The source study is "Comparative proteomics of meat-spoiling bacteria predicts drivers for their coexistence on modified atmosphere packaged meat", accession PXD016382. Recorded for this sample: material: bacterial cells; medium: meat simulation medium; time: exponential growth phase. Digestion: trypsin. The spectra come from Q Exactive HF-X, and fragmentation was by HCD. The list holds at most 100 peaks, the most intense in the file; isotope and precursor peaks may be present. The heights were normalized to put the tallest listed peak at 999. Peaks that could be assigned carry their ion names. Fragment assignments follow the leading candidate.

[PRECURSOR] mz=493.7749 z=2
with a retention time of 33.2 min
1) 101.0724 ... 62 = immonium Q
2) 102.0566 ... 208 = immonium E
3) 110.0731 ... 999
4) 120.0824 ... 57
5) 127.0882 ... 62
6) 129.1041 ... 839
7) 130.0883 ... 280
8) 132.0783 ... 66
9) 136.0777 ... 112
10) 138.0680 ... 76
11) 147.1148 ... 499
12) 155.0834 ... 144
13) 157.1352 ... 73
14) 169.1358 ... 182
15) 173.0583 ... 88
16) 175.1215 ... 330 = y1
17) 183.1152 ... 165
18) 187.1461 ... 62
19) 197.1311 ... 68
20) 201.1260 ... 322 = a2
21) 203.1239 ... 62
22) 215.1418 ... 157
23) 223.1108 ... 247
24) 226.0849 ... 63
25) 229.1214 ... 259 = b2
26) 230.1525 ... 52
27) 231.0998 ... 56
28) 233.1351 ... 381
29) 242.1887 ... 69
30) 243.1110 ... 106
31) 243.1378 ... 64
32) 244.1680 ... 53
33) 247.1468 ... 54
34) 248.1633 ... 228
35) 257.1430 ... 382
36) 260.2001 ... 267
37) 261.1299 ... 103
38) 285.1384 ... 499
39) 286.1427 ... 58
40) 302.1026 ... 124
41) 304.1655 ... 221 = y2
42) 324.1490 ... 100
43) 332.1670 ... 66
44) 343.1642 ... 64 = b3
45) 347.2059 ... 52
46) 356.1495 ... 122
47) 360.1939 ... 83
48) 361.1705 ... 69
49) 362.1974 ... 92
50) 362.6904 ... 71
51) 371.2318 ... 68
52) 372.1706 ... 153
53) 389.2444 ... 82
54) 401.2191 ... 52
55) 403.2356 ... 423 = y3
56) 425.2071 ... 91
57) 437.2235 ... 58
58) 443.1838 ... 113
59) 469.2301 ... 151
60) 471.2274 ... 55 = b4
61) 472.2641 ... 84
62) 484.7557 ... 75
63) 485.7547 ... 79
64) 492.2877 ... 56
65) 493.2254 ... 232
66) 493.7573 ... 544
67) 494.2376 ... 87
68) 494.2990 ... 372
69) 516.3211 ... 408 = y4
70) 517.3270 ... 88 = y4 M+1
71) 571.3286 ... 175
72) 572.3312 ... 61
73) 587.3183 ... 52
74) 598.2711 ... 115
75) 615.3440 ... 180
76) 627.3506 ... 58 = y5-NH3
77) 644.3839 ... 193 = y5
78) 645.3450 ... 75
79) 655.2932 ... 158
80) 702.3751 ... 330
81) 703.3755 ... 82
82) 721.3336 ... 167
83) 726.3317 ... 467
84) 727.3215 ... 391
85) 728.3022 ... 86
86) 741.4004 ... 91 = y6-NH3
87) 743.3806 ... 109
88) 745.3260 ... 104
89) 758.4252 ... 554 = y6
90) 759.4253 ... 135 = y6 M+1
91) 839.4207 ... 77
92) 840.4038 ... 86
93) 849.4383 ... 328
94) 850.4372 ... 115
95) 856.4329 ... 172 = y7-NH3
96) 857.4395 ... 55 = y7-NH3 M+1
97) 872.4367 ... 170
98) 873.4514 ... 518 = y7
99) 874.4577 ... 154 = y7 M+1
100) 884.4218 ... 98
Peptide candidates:
1. LDNQLVER [confident]
Molecular formula: C41H71N13O15 | Monoisotopic mass: 985.5193 Da | Matched intensity: 25% | Bond coverage: 7 of 7 | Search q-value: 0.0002